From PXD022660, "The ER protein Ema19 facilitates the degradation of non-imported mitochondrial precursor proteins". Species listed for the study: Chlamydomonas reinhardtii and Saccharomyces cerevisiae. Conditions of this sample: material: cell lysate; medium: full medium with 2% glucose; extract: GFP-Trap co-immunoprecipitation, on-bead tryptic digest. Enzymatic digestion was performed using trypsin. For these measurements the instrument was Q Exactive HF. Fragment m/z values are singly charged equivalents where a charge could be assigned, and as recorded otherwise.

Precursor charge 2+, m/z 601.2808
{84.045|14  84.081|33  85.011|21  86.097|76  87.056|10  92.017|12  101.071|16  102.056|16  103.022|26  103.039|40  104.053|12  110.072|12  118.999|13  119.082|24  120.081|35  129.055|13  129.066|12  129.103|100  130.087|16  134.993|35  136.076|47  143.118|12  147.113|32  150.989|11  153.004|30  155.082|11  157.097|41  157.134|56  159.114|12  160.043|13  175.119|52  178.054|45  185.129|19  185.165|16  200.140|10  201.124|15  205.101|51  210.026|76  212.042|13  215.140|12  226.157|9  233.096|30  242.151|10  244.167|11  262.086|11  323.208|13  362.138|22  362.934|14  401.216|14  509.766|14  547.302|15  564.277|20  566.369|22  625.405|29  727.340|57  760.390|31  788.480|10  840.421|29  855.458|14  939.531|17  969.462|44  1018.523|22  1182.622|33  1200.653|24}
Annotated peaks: [(175.12, "y1 +R"), (564.28, "y5"), (727.34, "y6 +Y"), (840.42, "y7 +L"), (969.46, "y8 +E"), (233.10, "b2 +TM"), (362.14, "b3 +E"), (205.10, "a2"), (84.05, "imm(E-H2O)"), (86.10, "imm(L/I)"), (87.06, "imm(N)"), (102.06, "imm(E)"), (104.05, "imm(M)"), (136.08, "imm(Y)")]
Peptide candidates:
- TMELYSNSTR, 99%
Modified residues: none
Molecular formula: C49H80N14O19S
Monoisotopic mass: 1200.5445 Da
Precursor mass error: +2.1 ppm
Bonds covered: 5 of 9
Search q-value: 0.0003
Source protein: Replication factor C subunit 4 (RFC4, P40339)
Protein positions: 130-139
Precursor neutral mass: 1200.547 Da
Residues the ladder does not order: T1-M2, S6-T9